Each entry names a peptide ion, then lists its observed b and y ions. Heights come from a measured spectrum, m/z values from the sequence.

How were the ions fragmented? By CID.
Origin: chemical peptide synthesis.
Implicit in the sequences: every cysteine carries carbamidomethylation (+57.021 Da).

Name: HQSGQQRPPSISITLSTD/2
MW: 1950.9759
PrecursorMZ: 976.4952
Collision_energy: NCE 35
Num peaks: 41
353.16 33 b3
410.18 31 b4
435.21 37 y4
536.26 113 y5
538.24 70 b5
552.27 18 b10++
643.85 86 y12++
649.34 81 y6
652.33 155 b12++
666.30 166 b6
707.88 29 y13++
708.87 293 b13++
736.37 72 y7
759.39 398 b14++
771.91 19 y14++
800.42 41 y15++
815.94 999 b15++
822.40 572 b7
843.94 145 y16++
849.46 43 y8
859.45 774 b16++
907.97 142 y17++
909.98 438 b17++
919.45 201 b8
936.49 663 y9
1016.50 12 b9
1033.54 45 y10
1103.53 8 b10
1130.59 546 y11
1216.62 426 b11
1286.70 130 y12
1303.65 52 b12
1414.75 97 y13
1416.73 267 b13
1517.78 46 b14
1542.81 35 y14
1599.83 169 y15
1630.87 17 b15
1686.87 764 y16
1717.90 20 b16
1814.92 39 y17

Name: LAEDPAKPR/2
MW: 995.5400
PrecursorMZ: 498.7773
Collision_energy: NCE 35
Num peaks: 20
175.12 35 y1
185.13 143 b2
236.16 4 y4++
272.17 251 y2
284.68 294 y5++
314.17 59 b3
342.20 223 y6++
400.27 58 y3
406.72 317 y7++
429.20 342 b4
442.24 254 y8++
471.30 118 y4
526.25 21 b5
568.36 999 y5
597.29 87 b6
683.38 213 y6
725.38 99 b7
812.43 168 y7
822.44 13 b8
883.46 23 y8

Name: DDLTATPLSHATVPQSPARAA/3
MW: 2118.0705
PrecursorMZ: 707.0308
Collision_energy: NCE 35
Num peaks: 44
231.06 19 b2
243.15 11 y5++
317.19 12 y3
344.15 69 b3
388.23 12 y4
399.22 999 y8++
445.19 139 b4
448.75 83 y9++
485.28 200 y5
499.27 46 y10++
516.23 68 b5
526.26 22 b10++
561.77 49 b11++
572.32 294 y6
603.32 155 y12++
612.30 137 b12++
617.28 160 b6
646.84 39 y13++
661.83 783 b13++
700.37 69 y7
710.36 1 b14++
714.33 17 b7
751.91 539 y15++
774.39 73 b15++
797.43 844 y8
802.43 559 y16++
817.90 155 b16++
827.41 39 b8
837.95 609 y17++
866.43 29 b17++
888.47 719 y18++
896.49 78 y9
914.45 45 b9
945.02 162 y19++
980.00 63 b19++
997.54 29 y10
1002.53 17 y20++
1015.52 31 b20++
1051.51 4 b10
1068.58 21 y11
1122.54 8 b11
1205.64 25 y12
1223.59 42 b12
1322.66 417 b13

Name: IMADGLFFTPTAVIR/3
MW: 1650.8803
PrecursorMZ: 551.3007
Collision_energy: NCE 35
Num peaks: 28
175.12 71 y1
194.14 9 y3++
245.13 560 b2
280.18 22 y5++
288.20 64 y2
316.17 115 b3
328.71 330 y6++
379.23 138 y7++
387.27 87 y3
431.20 461 b4
458.31 86 y4
488.22 119 b5
526.30 282 y9++
559.36 999 y5
582.84 129 y10++
601.30 601 b6
611.35 158 y11++
656.41 560 y6
704.39 557 y13++
748.37 543 b7
757.46 243 y7
769.91 77 y14++
895.44 452 b8
904.53 43 y8
996.49 298 b9
1051.59 13 y9
1093.54 3 b10
1221.70 2 y11